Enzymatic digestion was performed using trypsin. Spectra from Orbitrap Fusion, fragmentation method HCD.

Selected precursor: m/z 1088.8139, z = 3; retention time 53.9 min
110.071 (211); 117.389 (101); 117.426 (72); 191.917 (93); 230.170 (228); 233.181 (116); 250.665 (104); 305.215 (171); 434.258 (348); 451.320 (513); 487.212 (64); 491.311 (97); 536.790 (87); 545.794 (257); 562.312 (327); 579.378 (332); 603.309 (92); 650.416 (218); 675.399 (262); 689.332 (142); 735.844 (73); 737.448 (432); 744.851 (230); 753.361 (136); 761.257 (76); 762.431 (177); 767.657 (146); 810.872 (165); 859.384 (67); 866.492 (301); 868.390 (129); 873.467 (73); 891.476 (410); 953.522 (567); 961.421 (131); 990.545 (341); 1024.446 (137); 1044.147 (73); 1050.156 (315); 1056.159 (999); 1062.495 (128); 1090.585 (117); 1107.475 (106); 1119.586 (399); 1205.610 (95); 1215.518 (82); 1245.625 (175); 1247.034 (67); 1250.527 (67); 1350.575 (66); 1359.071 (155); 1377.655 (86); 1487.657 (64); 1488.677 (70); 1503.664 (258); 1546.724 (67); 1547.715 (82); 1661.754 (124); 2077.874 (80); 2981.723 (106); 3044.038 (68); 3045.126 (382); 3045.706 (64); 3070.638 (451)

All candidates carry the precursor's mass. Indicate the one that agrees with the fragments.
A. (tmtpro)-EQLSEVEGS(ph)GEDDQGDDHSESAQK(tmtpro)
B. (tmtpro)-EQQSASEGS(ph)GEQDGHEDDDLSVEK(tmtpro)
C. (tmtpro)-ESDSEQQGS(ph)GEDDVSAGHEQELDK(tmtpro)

(A)

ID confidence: 99%
Interpreted peaks:
  110.07 Imm-H
  305.22 intact tag
  434.26 b1+
  451.32 y1+
  536.79 y7-H2O++
  545.79 y7++
  562.31 b2+
  579.38 y2+
  603.31 y8++
  650.42 y3+
  675.40 b3+
  689.33 y10++
  737.45 y4+
  744.85 y11-NH3++
  753.36 y11++
  762.43 b4+
  810.87 y12++
  859.38 y13-H2O++
  866.49 y5+
  868.39 y13++
  873.47 b5-H2O+
  891.48 b5+
  953.52 y6+
  961.42 y15++
  990.55 b6+
  1024.45 y17-H3PO4++
  1056.16 parent-H3PO4+++
  1090.59 y7+
  1107.48 b18-H3PO4++
  1119.59 b7+
  1205.61 y8+
  1215.52 b20-H3PO4++
  1245.63 b9-H3PO4+
  1377.66 y10+
  1488.68 y11-NH3+
  1546.72 b12-H3PO4+
  1547.72 b12-H3PO4+ isotope
  1661.75 b13-H3PO4+